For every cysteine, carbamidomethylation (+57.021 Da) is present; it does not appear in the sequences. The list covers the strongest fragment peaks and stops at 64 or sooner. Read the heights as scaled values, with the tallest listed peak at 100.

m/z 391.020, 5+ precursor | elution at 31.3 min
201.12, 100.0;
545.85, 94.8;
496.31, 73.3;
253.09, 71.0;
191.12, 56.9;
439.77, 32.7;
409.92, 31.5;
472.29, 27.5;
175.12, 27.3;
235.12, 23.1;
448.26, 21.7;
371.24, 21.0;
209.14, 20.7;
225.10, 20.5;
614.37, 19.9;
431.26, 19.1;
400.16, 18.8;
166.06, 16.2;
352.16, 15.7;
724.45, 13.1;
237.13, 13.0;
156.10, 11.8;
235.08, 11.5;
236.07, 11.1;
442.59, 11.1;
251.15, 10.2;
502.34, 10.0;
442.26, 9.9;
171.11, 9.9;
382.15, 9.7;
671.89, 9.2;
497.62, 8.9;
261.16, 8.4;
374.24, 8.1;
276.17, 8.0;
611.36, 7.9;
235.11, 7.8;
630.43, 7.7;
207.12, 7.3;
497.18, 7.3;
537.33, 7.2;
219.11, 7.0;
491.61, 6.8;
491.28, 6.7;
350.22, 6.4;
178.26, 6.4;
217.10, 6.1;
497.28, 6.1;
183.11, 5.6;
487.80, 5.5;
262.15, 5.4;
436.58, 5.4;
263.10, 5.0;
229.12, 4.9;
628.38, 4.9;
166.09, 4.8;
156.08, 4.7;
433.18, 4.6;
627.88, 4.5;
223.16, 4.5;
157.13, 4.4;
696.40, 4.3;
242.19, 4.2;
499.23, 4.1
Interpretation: AVDIPHM[Oxidation]DIEALKKLNK
Conf.: 0.90
Mods: oxidation on M7
Elemental formula: C86H147N23O26S
Bonds covered: 5 of 16
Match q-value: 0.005
Species: Homo sapiens
Annotated peaks: 502.34 -> y4, 171.11 -> b2, 261.16 -> y2, 374.24 -> y3, 630.43 -> y5

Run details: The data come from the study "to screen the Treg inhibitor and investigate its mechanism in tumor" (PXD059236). Origin (species): Homo sapiens. The sample: strain: HEK293T expressing RUNX1-Clu-Myc; genotype: overexpression of RUNX1-Clu-Myc; treatment: MG132 then Lanatoside C; dose: MG132 5 µM; time: MG132 1 h, then Lanatoside C 6 h. Protease: trypsin. Instrument: Orbitrap Fusion Lumos; fragmentation: HCD.